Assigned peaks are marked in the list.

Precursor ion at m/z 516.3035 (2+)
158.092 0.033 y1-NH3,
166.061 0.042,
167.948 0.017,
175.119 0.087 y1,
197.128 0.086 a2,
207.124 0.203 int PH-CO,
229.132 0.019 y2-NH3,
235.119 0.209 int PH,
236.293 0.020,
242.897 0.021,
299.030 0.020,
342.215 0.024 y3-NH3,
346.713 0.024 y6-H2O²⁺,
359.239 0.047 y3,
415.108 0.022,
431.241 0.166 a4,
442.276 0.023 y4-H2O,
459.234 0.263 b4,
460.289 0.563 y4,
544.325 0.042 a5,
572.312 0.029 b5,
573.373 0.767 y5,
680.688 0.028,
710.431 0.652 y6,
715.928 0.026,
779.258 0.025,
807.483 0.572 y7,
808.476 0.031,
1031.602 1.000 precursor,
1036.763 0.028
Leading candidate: [Gln->pyro-Glu]-QLPHLTLAR
Match confidence: 99%
Molecular formula: C47H78N14O12
Monoisotopic mass: 1030.5924 Da
Precursor error: +0.1 ppm
Share of listed intensity explained: 94%
Bond coverage: 6 of 8
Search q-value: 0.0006
Protein match: Serine/threonine-protein kinase/endoribonuclease IRE2 (ERN2, Q76MJ5)
Protein positions: 242-250

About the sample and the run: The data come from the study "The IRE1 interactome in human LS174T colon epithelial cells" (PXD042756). Species: Homo sapiens. Sample details: strain: LS174T; material: colon epithelial cell line. Enzyme used for proteolysis: trypsin. MS instrument: Q Exactive. Multiply charged fragments may be listed at their singly charged m/z, since the data were charge-deconvoluted.